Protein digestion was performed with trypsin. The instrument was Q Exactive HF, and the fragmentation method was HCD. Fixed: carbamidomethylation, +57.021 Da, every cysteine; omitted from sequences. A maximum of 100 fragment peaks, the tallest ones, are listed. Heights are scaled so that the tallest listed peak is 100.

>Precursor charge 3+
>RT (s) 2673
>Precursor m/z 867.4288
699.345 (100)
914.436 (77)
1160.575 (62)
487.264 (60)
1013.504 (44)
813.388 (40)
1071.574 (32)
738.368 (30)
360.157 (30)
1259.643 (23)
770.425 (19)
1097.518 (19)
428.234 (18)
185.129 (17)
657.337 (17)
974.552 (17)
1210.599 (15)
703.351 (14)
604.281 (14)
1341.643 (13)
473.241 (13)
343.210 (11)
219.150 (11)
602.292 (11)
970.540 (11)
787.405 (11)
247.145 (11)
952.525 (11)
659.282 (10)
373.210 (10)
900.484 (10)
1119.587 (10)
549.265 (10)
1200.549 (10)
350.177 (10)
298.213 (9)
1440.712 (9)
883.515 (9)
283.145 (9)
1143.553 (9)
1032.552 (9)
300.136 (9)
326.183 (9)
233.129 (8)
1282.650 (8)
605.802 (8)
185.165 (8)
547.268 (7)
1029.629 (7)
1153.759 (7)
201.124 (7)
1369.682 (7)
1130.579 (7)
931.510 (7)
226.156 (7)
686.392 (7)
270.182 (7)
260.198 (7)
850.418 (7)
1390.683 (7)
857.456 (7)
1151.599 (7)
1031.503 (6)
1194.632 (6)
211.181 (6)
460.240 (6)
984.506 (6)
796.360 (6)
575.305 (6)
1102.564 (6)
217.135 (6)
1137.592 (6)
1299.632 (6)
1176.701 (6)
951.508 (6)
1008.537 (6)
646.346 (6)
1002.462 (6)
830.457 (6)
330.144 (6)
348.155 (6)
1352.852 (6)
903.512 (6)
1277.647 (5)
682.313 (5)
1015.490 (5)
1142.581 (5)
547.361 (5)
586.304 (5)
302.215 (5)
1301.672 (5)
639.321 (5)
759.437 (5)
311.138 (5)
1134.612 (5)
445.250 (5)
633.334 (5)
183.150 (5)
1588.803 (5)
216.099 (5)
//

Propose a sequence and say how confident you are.
YFKPAMPFDLMVFVTNPDGSPAR
Conf.: very high
Alternative assignments: n/a

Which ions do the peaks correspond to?
201.124,int. VT
216.099,int. TN
219.150,int. VF-28
226.156,int. KP
247.145,int. VF
283.145,a2
311.138,b2
326.183,y3-17
343.210,y3
350.177,y7^2
360.157,int. PFD
428.234,int. KPAM
473.241,int. PFDL
487.264,y5
549.265,b9^2
602.292,y6
604.281,int. PFDLM
605.802,b10^2
682.313,y7-17
699.345,y7
703.351,int. PFDLMV
738.368,b6
796.360,y8-17
813.388,y8
914.436,y9
1013.504,y10
1097.518,b9
1143.553,y11-17
1160.575,y11
1210.599,b10
1259.643,y12
1341.643,b11
1390.683,y13
1440.712,b12

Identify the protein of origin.
Complement C3 (C3, A0A452SFT3, Ursus americanus), residues 385 to 407; number of other genes with the same peptide: 1.

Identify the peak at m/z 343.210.
m/z 343.210 is y3: the last 3 residues (PAR), charge 1+.